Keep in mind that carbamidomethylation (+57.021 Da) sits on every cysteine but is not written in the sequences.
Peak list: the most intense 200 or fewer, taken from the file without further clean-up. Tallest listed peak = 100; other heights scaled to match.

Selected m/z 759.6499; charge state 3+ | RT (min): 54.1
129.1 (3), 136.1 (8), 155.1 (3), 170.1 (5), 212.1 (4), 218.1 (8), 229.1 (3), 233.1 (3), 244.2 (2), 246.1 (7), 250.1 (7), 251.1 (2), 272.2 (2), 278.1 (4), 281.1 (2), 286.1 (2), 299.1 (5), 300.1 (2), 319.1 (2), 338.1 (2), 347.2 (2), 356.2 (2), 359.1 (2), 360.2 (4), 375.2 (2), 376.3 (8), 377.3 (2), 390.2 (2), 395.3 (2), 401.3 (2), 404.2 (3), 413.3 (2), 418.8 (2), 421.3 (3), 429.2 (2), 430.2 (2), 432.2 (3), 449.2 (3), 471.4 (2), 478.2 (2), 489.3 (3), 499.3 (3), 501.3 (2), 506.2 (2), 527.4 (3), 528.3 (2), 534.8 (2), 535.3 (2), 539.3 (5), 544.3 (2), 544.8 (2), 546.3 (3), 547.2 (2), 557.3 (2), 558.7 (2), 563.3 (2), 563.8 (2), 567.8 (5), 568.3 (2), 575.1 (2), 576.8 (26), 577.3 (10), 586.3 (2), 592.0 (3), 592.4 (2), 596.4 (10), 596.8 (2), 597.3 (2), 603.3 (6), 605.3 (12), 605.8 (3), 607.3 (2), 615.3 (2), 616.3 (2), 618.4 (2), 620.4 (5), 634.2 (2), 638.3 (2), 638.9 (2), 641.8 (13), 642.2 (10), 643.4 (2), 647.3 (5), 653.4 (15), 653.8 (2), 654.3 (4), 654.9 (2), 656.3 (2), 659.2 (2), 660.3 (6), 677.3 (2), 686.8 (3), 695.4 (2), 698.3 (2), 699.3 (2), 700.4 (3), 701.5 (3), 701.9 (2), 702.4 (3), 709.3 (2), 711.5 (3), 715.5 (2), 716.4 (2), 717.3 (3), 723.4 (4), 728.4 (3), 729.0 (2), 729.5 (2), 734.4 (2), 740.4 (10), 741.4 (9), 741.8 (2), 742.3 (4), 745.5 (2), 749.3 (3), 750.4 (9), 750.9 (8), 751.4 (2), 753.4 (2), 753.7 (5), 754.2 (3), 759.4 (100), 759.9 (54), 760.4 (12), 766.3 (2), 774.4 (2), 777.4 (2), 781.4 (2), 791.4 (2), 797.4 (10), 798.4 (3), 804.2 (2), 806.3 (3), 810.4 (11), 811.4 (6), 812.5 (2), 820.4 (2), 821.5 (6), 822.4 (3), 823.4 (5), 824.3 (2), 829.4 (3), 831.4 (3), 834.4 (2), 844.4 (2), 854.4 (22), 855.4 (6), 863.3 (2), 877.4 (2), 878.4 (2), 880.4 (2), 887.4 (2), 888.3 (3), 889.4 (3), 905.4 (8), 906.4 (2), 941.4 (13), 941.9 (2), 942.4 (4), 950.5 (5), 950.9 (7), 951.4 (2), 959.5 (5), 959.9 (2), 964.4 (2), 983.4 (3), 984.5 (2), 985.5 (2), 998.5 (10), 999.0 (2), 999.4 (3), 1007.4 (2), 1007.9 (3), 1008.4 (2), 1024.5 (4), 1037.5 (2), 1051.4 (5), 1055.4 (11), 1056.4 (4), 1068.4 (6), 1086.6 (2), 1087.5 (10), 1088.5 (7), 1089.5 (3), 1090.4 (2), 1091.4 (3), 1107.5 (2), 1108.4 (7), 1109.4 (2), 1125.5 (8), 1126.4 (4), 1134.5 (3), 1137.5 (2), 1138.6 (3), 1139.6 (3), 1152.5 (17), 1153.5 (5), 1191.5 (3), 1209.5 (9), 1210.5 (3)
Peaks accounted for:
| m/z | ion |
|---|---|
| 319.1 | y3 +GRS |
| 376.3 | y4 +G |
| 539.3 | y5 +Y |
| 596.4 | y6 +G |
| 653.4 | y7 +G |
| 740.4 | y8 +S |
| 797.4 | y9 +G |
| 854.4 | y10 +G |
| 941.4 | y11 +S |
| 998.5 | y12 +G |
| 1055.4 | y13 +G |
| 1152.5 | y14 +P |
| 576.8 | y14++ |
| 1209.5 | y15 +G |
| 605.3 | y15++ |
| 686.8 | y16++ +Y |
| 829.4 | y20++ |
| 959.5 | y22++ +PY |
| 246.1 | b2 +NM |
| 360.2 | b4 +GG |
| 677.3 | b7 +PYG |
| 734.4 | b8 +G |
| 791.4 | b9 +G |
| 905.4 | b10 +N |
| 1068.4 | b11 +Y |
| 1125.5 | b12 +G |
| 1086.6 | b25++ |
| 244.2 | y2-H2O |
| 286.1 | b3-NH3 |
| 659.2 | b7-H2O |
| 717.3 | b8-NH3 |
| 774.4 | b9-NH3 |
| 888.3 | b10-NH3 |
| 1051.4 | b11-NH3 |
| 1107.5 | b12-H2O |
| 1108.4 | b12-NH3 |
| 218.1 | a2 |
| 136.1 | imm Y |
| 377.3 | y4 13C |
| 798.4 | y9 13C |
| 855.4 | y10 13C |
| 906.4 | b10 13C |
| 1056.4 | y13 13C |
| 1109.4 | b12-NH3 13C |
| 1126.4 | b12 13C |
| 1153.5 | y14 13C |
| 1210.5 | y15 13C |
Peptide matches:
1) NMGGPYGGGNYGPGGSGGSGGYGGRS | 99%
Mods: none
Elemental formula: C93H133N31O35S
Calculated monoisotopic mass: 2275.9301 Da
Error: -1.0 ppm
Share of listed intensity explained: 33%
Bond coverage: 21 of 25
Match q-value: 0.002
Organism: Homo sapiens
Termini: one end was not made by the enzyme
Order taken from the database: N1-M2, P5-Y6, G24-R25

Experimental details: Species: Homo sapiens. Digestion was done with trypsin. Tandem mass spectra were obtained on Orbitrap Fusion Lumos by means of HCD fragmentation. Fragment m/z values are accurate only to about 0.5.